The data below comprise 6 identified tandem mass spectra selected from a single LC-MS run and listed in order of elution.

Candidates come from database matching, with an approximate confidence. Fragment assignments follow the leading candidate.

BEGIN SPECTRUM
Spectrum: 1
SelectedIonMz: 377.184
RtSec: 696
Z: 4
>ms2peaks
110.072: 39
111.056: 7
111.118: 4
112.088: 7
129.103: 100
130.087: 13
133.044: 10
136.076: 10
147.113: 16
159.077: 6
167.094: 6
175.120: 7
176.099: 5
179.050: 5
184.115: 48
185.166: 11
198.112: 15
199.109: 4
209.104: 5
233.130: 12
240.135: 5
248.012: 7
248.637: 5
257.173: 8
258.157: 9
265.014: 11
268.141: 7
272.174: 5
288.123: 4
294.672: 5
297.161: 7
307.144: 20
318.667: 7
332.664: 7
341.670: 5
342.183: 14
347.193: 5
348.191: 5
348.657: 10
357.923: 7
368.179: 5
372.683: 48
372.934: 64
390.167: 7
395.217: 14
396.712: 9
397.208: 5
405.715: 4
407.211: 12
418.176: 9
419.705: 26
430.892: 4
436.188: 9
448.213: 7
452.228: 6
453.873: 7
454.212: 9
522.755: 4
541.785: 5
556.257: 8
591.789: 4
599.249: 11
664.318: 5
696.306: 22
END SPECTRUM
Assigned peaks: 147.113 -> y1 +K, 307.144 -> y2 +C[Carbamidomethyl], 436.188 -> y3 +E, 599.249 -> y4 +Y, 696.306 -> y5 +P, 348.657 -> y5++, 556.257 -> y9++, 258.157 -> b2 +RT, 395.217 -> b3 +H, 198.112 -> b3++, 248.637 -> b4++ +T, 341.670 -> b6++ +GE, 405.715 -> b7++ +K, 453.873 -> b11+++, 129.103 -> y1-H2O, 130.087 -> y1-NH3, 418.176 -> y3-H2O, 268.141 -> b5-H2O++, 664.318 -> b6-H2O, 332.664 -> b6-H2O++, 396.712 -> b7-H2O++, 591.789 -> b10-NH3++, 372.683 -> precursor-H2O++++, 372.934 -> precursor-NH3++++, 159.077 -> TG internal, 390.167 -> PYE internal, 110.072 -> immonium H, 112.088 -> immonium R-NH3, 133.044 -> immonium C(cam), 136.076 -> immonium Y, 454.212 -> b11+++ isotope
Call: RTHTGEKPYEC[Carbamidomethyl]K
Match confidence: 0.99
Monoisotopic mass: 1504.7093 Da
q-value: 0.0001
Observed mass: 1504.707 Da
Residues whose order the peaks leave open: R1-T2, G5-E6

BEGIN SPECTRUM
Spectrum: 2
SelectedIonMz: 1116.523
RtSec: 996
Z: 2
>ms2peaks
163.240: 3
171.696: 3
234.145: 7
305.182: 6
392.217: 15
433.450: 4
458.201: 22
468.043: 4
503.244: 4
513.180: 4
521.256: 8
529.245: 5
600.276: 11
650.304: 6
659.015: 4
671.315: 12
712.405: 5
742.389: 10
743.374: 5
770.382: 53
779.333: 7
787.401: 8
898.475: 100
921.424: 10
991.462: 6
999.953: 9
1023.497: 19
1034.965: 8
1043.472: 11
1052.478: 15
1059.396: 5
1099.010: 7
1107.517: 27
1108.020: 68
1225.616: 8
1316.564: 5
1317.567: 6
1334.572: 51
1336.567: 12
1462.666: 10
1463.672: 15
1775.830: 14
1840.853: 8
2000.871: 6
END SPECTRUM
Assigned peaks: 234.145 -> y2 +SK, 305.182 -> y3 +A, 392.217 -> y4 +S, 521.256 -> y5 +E, 650.304 -> y6 +E, 779.333 -> y7 +E, 1334.572 -> y12, 1462.666 -> y13 +K, 1023.497 -> y19++, 458.201 -> b4, 529.245 -> b5 +A, 600.276 -> b6 +A, 671.315 -> b7 +A, 770.382 -> b8 +V, 898.475 -> b9 +K, 1225.616 -> b12 +PTE, 1840.853 -> b17, 999.953 -> b19++ +SA, 1043.472 -> b20++ +S, 503.244 -> y5-H2O, 1316.564 -> y12-H2O, 1317.567 -> y12-NH3, 1034.965 -> b20-NH3++, 742.389 -> a8, 1107.517 -> precursor-H2O++, 1108.020 -> precursor-NH3++, 1463.672 -> y13 isotope
Call: ADRDAAAVKPTENNEEESASK
Match confidence: 0.99
Monoisotopic mass: 2231.0302 Da
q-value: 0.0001
Observed mass: 2231.031 Da
Residues whose order the peaks leave open: A1-D2, R3-D4, P10-E12

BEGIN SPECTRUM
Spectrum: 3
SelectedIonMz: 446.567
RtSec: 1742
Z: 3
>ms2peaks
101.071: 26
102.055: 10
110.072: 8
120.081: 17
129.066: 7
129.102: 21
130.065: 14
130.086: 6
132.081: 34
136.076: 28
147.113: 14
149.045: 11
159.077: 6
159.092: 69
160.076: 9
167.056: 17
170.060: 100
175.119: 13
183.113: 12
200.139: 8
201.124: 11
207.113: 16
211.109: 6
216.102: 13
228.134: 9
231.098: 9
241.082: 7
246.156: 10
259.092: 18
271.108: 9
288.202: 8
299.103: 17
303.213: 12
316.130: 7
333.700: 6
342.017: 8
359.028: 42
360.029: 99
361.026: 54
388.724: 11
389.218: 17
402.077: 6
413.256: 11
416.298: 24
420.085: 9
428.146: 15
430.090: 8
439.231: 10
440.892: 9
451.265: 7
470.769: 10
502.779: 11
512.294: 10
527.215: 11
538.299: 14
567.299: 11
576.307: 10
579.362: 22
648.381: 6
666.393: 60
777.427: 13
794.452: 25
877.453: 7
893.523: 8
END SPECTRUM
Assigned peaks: 147.113 -> y1 +K, 303.213 -> y2 +R, 416.298 -> y3 +I, 579.362 -> y4 +Y, 666.393 -> y5 +S, 333.700 -> y5++, 794.452 -> y6 +Q, 893.523 -> y7 +V, 576.307 -> y9++ +EE, 316.130 -> b2 +WE, 129.102 -> y1-H2O, 130.086 -> y1-NH3, 200.139 -> y3-NH3++, 648.381 -> y5-H2O, 777.427 -> y6-NH3, 388.724 -> y6-H2O++, 389.218 -> y6-NH3++, 502.779 -> y8-H2O++, 567.299 -> y9-H2O++, 440.892 -> precursor-NH3+++, 101.071 -> immonium Q, 102.055 -> immonium E, 136.076 -> immonium Y, 159.092 -> immonium W
Call: WEEVQSYIRK
Match confidence: 0.99
Monoisotopic mass: 1336.6776 Da
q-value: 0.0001
Observed mass: 1336.679 Da
Residues whose order the peaks leave open: none

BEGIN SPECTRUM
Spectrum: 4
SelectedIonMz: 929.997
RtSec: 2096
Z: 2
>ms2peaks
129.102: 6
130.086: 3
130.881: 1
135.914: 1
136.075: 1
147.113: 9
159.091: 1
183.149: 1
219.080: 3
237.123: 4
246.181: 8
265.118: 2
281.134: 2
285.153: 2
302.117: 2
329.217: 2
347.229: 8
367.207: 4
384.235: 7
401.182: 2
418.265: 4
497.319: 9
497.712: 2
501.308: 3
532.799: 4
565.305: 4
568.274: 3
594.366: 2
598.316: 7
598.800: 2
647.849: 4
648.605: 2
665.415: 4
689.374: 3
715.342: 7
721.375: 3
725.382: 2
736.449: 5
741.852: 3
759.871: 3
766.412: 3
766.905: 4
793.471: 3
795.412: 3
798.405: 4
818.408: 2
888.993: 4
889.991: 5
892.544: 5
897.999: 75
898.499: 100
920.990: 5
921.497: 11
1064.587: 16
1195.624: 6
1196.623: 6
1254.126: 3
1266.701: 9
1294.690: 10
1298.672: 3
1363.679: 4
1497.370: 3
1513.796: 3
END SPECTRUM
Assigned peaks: 147.113 -> y1 +K, 246.181 -> y2 +V, 347.229 -> y3 +T, 418.265 -> y4 +A, 565.305 -> y5 +M[Oxidation], 795.412 -> y7 +MV, 384.235 -> b3 +LNR, 497.319 -> b4 +L, 594.366 -> b5 +P, 665.415 -> b6 +A, 736.449 -> b7 +A, 793.471 -> b8 +G, 892.544 -> b9 +V, 1064.587 -> b11 +GD, 532.799 -> b11++, 1195.624 -> b12 +M, 598.316 -> b12++, 1294.690 -> b13 +V, 647.849 -> b13++, 721.375 -> b14++ +M[Oxidation], 129.102 -> y1-H2O, 130.086 -> y1-NH3, 329.217 -> y3-H2O, 1298.672 -> y14-CH4SO, 367.207 -> b3-NH3, 798.405 -> b16-H2O++, 1266.701 -> a13, 897.999 -> precursor-CH4SO++, 920.990 -> precursor-H2O++, 921.497 -> precursor-NH3++, 285.153 -> AGVG internal, 898.499 -> precursor-CH4SO++ isotope, 1196.623 -> b12 isotope
Call: LNRLPAAGVGDMVM[Oxidation]ATVK
Match confidence: 0.99
Monoisotopic mass: 1857.9805 Da
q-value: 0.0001
Observed mass: 1857.979 Da
Residues whose order the peaks leave open: L1-R3, G10-D11

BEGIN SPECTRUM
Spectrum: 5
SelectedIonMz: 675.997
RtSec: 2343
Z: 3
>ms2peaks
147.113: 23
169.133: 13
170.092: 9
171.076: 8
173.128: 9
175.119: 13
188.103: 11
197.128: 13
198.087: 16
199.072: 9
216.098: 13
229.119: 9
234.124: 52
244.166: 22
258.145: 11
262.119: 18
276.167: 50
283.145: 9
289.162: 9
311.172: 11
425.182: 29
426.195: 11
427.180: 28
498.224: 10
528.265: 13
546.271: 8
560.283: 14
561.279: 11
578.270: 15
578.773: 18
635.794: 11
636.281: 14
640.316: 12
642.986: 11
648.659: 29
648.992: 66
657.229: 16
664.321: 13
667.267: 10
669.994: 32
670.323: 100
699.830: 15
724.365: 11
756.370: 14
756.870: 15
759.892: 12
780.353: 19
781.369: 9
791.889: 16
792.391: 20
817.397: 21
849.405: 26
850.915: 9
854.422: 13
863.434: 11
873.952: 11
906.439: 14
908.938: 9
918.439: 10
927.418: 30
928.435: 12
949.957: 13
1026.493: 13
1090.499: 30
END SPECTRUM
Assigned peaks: 147.113 -> y1 +K, 578.270 -> y8++, 699.830 -> y10++ +KD, 756.370 -> y11++ +L, 791.889 -> y12++ +A, 849.405 -> y13++ +D, 216.098 -> b2 +QS, 258.145 -> y2-NH3, 546.271 -> y8-CH4SO++, 759.892 -> y12-CH4SO++, 198.087 -> b2-H2O, 199.072 -> b2-NH3, 311.172 -> b3-H2O, 426.195 -> b4-H2O, 427.180 -> b4-NH3, 498.224 -> b5-NH3, 854.422 -> b8-NH3, 188.103 -> a2, 669.994 -> precursor-H2O+++, 670.323 -> precursor-NH3+++, 578.773 -> y8++ isotope, 756.870 -> y11++ isotope, 792.391 -> y12++ isotope
Call: QSIDALKDWFRDEM[Oxidation]QK
Match confidence: 0.90
Monoisotopic mass: 2024.9626 Da
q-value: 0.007
Observed mass: 2024.969 Da
Residues whose order the peaks leave open: Q1-S2, K7-D8, W9-Q15

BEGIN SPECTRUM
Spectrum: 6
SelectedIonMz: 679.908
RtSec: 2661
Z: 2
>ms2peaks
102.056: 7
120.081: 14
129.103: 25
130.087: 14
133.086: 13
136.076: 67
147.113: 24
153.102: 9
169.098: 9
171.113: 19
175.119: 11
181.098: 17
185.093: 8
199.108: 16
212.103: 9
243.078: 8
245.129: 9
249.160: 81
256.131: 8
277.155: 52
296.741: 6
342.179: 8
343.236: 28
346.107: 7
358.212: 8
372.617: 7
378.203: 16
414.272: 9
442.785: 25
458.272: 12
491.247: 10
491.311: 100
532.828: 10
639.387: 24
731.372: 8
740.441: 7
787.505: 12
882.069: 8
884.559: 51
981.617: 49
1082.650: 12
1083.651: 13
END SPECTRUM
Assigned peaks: 147.113 -> y1 +K, 343.236 -> y3 +PV, 414.272 -> y4 +A, 787.505 -> y7 +FIL, 884.559 -> y8 +P, 442.785 -> y8++, 981.617 -> y9 +P, 491.311 -> y9++, 277.155 -> b2 +LY, 378.203 -> b3 +T, 129.103 -> y1-H2O, 130.087 -> y1-NH3, 532.828 -> y10-H2O++, 249.160 -> a2, 169.098 -> AP internal, 171.113 -> TP-CO internal, 181.098 -> TP-H2O internal, 199.108 -> TP internal, 245.129 -> PF internal, 358.212 -> PFI internal, 639.387 -> PPFILA internal, 120.081 -> immonium F, 136.076 -> immonium Y
Call: LYTPPFILAPVK
Match confidence: 0.99
Monoisotopic mass: 1357.8010 Da
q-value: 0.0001
Observed mass: 1357.801 Da
Residues whose order the peaks leave open: L1-Y2, F6-L8, P10-V11

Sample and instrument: Sampled organism(s): Mus musculus. Conditions of this sample: strain: B16F10; material: cells; genotype: stable expression of TurboID-MFN2; extract: streptavidin pull-down of biotinylated proteins. For digestion, trypsin was used. Mass spectrometer Q Exactive, fragmentation HCD.